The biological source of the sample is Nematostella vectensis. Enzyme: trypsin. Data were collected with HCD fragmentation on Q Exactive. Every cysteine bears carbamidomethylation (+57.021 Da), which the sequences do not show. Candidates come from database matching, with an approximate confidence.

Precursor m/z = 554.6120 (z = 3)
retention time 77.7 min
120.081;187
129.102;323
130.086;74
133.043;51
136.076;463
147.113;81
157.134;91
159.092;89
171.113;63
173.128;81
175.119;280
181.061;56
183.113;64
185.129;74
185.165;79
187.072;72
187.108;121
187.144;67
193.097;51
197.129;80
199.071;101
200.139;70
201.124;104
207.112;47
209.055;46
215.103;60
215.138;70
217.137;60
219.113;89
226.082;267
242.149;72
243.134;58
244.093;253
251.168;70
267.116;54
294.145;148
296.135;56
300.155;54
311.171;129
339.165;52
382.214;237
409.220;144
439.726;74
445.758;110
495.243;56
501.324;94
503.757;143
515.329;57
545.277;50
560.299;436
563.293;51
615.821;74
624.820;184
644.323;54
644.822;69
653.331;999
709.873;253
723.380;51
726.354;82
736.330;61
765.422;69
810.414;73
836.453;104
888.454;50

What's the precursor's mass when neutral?
The m/z less the proton mass (1.00728), all multiplied by 3, is 1660.814 Da.

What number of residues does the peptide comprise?
The peptide is 14 residues long.

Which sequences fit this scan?
ENIGELQDFDAVRR
Match probability: 0.99
Runners-up: nothing close

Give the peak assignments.
immonium F 120.081
internal IG 171.113
y1 175.119
internal GE 187.072
internal EL-CO 215.138
b2-H2O 226.082
internal LQ 242.149
internal EL 243.134
b2 244.093
y4 2+ 251.168
internal IGE 300.155
b3-H2O 339.165
y6 2+ 382.214
y7 2+ 439.726
y8-NH3 2+ 495.243
y4 501.324
y8 2+ 503.757
y9 2+ 560.299
y10-H2O 2+ 615.821
y10 2+ 624.820
y11-H2O 2+ 644.323
y11-NH3 2+ 644.822
y11 2+ 653.331
y12 2+ 709.873

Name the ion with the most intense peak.
m/z: 653.331 | Ion: y11 2+ | Description: the last 11 residues (GELQDFDAVRR), charge 2+

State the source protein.
Nuclear protein localization protein 4 homolog (NEMVEDRAFT_v1g176363, A7T2C7), residues 477 to 490 (not unique: other genes encoding it, 1).

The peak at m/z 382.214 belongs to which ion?
Assignment for m/z 382.214: y6 2+, i.e. the last 6 residues (FDAVRR), charge 2+.